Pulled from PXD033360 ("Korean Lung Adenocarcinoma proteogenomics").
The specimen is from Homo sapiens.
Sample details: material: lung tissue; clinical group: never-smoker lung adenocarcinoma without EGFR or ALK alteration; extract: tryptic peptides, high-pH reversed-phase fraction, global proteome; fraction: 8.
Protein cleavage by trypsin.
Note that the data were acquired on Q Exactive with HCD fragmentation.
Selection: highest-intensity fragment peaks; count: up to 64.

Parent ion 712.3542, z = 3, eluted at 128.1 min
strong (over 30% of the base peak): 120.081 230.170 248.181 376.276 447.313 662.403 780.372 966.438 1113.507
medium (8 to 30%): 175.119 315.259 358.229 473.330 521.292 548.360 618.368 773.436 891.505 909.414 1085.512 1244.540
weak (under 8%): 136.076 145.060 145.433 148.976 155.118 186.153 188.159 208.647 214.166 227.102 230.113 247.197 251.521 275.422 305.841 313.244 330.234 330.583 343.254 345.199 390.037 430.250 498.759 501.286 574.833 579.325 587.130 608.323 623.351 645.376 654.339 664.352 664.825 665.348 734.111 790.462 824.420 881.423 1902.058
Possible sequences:
#1 [+229.1629]-QYSGDEGFMTQNTAK[+229.1629] (confidence 99%)
Modifications: a TMT 6/10/11-plex tag on the N-terminus and a TMT 6/10/11-plex tag on K15; Elemental formula: C86[13C]8H145N21[15N]2O31S; Bond coverage: 14 of 14; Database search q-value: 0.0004; Protein: Unconventional myosin-Vb (MYO5B, Q9ULV0); Residues: 1562-1576; Taxon: Homo sapiens; Neutral mass: 2134.041 Da
Interpreted peaks: y1 at 376.276 | y2 at 447.313 | y3 at 548.360 | y4 at 662.403 | y5 at 790.462 | y6 at 891.505 | b1 at 358.229 | b2 at 521.292 | b3 at 608.323 | b4 at 665.348 | b5 at 780.372 | b6 at 909.414 | b7 at 966.438 | b8 at 1113.507 | b9 at 1244.540 | y4-17 at 645.376 | y5-17 at 773.436 | a1 at 330.234 | a6 at 881.423 | a8 at 1085.512 | internal SG at 145.060 | internal TQ at 230.113 | imm F at 120.081 | imm Y at 136.076 | cleaved tag at 230.170